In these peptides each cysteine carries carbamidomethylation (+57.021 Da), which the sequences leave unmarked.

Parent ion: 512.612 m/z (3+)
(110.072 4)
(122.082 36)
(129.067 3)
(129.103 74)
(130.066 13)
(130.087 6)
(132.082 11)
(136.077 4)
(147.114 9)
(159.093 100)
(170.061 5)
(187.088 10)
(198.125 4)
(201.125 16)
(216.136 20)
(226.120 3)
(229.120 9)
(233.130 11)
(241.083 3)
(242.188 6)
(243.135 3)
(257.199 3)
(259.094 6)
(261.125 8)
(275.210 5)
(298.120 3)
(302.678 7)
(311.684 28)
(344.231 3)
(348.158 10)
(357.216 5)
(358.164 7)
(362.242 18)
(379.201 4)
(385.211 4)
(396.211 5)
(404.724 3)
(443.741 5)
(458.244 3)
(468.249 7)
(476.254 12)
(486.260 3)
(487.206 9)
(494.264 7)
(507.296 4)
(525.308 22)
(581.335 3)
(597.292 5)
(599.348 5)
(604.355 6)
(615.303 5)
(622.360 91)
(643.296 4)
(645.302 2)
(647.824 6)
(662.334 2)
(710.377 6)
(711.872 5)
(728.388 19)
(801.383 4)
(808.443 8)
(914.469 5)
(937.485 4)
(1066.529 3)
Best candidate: LKDLEEWPYSKK
ID confidence: secure, 99%
Modifications: none
Chemical formula: C72H110N16O21
Monoisotopic mass: 1534.8031 Da
Explained intensity: 81%
Backbone bonds with an ion: 11 of 11
Order not fixed by the main ion series: none
Annotated peaks:
(110.072 4) = ?
(122.082 36) = ?
(129.067 3) = ?
(129.103 74) = y1-H2O
(130.066 13) = ?
(130.087 6) = y1-NH3
(132.082 11) = ?
(136.077 4) = immonium Y
(147.114 9) = y1
(159.093 100) = immonium W
(170.061 5) = ?
(187.088 10) = ?
(198.125 4) = int. SK-H2O
(201.125 16) = int. DL-CO
(216.136 20) = int. SK
(226.120 3) = ?
(229.120 9) = int. DL
(233.130 11) = int. PY-CO
(241.083 3) = int. EE-H2O
(242.188 6) = b2
(243.135 3) = int. LE
(257.199 3) = y2-H2O
(259.094 6) = int. EE
(261.125 8) = int. PY
(275.210 5) = y2
(298.120 3) = ?
(302.678 7) = y5-H2O++
(311.684 28) = y5++
(344.231 3) = y3-H2O
(348.158 10) = int. PYS
(357.216 5) = b3
(358.164 7) = int. DLE
(362.242 18) = y3
(379.201 4) = int. YSK
(385.211 4) = ?
(396.211 5) = y6-NH3++
(404.724 3) = y6++
(443.741 5) = ?
(458.244 3) = ?
(468.249 7) = ?
(476.254 12) = int. PYSK
(486.260 3) = int. KDLE
(487.206 9) = int. DLEE
(494.264 7) = ?
(507.296 4) = y4-H2O
(525.308 22) = y4
(581.335 3) = b5-H2O
(597.292 5) = ?
(599.348 5) = b5
(604.355 6) = y5-H2O
(615.303 5) = ?
(622.360 91) = y5
(643.296 4) = ?
(645.302 2) = ?
(647.824 6) = y10++
(662.334 2) = ?
(710.377 6) = b6-H2O
(711.872 5) = y11++
(728.388 19) = b6
(801.383 4) = ?
(808.443 8) = y6
(914.469 5) = b7
(937.485 4) = y7
(1066.529 3) = y8

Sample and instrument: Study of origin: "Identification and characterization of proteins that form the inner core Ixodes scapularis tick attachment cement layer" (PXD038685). The study's record names Ixodes scapularis and Oryctolagus cuniculus. Conditions of this sample: extract: urea protein extract, trypsin digest. Digestion was done with trypsin. Mass spectrometer: Q Exactive HF.